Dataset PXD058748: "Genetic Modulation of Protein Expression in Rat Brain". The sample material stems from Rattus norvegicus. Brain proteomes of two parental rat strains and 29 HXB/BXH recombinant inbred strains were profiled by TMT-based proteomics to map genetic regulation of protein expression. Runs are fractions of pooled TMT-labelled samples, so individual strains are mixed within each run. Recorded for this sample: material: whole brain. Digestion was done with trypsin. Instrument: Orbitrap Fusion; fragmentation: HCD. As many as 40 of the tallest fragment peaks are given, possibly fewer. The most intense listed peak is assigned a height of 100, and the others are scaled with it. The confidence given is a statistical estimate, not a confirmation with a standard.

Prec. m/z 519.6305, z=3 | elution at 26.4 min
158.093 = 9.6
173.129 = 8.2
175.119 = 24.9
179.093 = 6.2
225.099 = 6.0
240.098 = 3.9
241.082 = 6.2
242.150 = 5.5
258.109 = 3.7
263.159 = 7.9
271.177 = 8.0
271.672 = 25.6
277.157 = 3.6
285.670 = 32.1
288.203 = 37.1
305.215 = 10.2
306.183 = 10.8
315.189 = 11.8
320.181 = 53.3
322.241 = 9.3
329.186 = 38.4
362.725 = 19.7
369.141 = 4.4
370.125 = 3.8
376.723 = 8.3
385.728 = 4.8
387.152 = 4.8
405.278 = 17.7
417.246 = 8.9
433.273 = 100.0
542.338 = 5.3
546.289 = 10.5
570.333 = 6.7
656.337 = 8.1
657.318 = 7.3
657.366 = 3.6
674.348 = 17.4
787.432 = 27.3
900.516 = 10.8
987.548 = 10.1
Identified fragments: b1 433.273, b3-H2O(2+) 320.181, b3(2+) 329.186, y2 288.203, b2(2+) 285.670, y6 787.432, y1 175.119, a1 405.278, y5 674.348, y7 900.516, y4 546.289, cleaved tag 305.215, y8 987.548, y1-NH3 158.093, y3 417.246, b4-H2O(2+) 376.723, y5-H2O 656.337, y2-NH3 271.177, y5-NH3 657.318, b2 570.333, int. HS 225.099, int. LQ 242.150, a2 542.338, int. QEE 387.152, b4(2+) 385.728, int. QEE-H2O 369.141, int. QE-H2O 240.098, int. QE 258.109, b2-NH3(2+) 277.157, b3 657.366
Shortlist:
  [TMTpro]-QHSLLQEELR (99%)
Precursor error: +3.4 ppm | Bonds covered: 9 of 9 | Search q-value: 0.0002 | Protein: Rho guanine nucleotide exchange factor 2 (Arhgef2, Q5FVC2) | Location: 809-818 | Organism: Rattus norvegicus | Precursor neutral mass: 1555.870 Da | Order taken from the database: none